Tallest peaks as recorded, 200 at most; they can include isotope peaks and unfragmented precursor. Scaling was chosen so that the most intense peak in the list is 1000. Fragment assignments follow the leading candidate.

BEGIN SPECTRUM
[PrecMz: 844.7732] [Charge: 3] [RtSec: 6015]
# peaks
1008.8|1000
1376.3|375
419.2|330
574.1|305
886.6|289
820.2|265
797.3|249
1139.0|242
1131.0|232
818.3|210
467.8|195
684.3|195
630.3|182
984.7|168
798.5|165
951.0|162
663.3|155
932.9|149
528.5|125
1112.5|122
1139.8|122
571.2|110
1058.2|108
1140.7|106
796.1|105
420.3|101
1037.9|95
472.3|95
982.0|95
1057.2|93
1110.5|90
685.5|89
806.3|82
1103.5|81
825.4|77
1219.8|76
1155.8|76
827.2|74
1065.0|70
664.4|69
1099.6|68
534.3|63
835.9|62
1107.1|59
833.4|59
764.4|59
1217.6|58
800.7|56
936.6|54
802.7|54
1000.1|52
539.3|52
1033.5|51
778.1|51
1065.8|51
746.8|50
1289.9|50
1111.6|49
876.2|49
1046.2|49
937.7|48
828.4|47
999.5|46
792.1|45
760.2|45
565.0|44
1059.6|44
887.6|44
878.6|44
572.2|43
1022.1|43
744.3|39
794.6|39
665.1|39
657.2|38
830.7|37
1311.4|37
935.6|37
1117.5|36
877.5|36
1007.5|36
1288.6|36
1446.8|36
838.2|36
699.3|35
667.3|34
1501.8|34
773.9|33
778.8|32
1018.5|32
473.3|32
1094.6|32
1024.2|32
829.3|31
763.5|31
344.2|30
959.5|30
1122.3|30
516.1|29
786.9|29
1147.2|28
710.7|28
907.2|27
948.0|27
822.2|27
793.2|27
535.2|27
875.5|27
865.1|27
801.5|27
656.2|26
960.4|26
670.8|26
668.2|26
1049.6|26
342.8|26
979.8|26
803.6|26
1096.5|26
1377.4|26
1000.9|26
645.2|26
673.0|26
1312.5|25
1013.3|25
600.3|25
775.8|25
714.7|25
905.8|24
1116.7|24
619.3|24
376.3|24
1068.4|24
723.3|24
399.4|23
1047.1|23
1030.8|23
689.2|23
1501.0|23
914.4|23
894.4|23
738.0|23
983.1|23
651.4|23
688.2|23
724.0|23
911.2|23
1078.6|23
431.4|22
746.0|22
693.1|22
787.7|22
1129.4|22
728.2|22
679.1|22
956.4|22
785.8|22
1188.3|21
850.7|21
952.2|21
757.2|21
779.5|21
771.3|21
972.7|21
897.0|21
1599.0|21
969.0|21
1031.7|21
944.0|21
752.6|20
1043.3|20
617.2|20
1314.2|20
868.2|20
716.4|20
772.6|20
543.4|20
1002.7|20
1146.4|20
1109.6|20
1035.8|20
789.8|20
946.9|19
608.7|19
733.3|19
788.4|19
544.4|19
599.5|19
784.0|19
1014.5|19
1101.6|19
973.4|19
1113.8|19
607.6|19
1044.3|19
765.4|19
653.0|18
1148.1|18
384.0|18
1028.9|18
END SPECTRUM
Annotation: y(3)+ at 419.2, y(5)+ at 663.3, y(7)++ at 467.8, y(9)++ at 574.1, y(13)++ at 820.2, b(1)+ at 344.2, b(3)+ at 571.2, b(4)+ at 684.3, b(5)+ at 797.3, b(14)-H3PO4++ at 886.6, b(15)-H3PO4++ at 951.0, b(16)-H3PO4++ at 1008.8, b(18)-H3PO4++ at 1131.0, y(3)+ isotope at 420.3, b(3)+ isotope at 572.2, y(5)+ isotope at 664.4, b(4)+ isotope at 685.5, b(5)+ isotope at 798.5
Interpretation: [+229.1629]-NQVIIPLVLS[+79.9663]PDRDEDLMR
Confidence: high, 99%
Competing matches: none close
Elemental formula: C104[13C]4H184N28[15N]O36PS | Theoretical neutral mass: 2531.3022 Da | Intensity explained: 34% | Backbone bonds with an ion: 9 of 18 | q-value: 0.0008 | Protein match: Mediator of RNA polymerase II transcription subunit 8 (MED8, Q96G25) | Position in protein: 73-91 | Precursor neutral mass: 2531.298 Da | Order not fixed by the main ion series: Q2-V3, L7-S10, P11-D12, R13-D14, E15-D16, L17-R19

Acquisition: This sample is of Homo sapiens origin. Recorded for this sample: strain: HEK293T; material: cells; extract: phosphopeptide enrichment (Fe-NTA); fraction: 6. Proteins were cut into peptides with trypsin. Tandem mass spectra were obtained on Orbitrap Fusion Lumos by means of CID fragmentation. Low-resolution MS/MS; allow 0.5 m/z on fragment masses.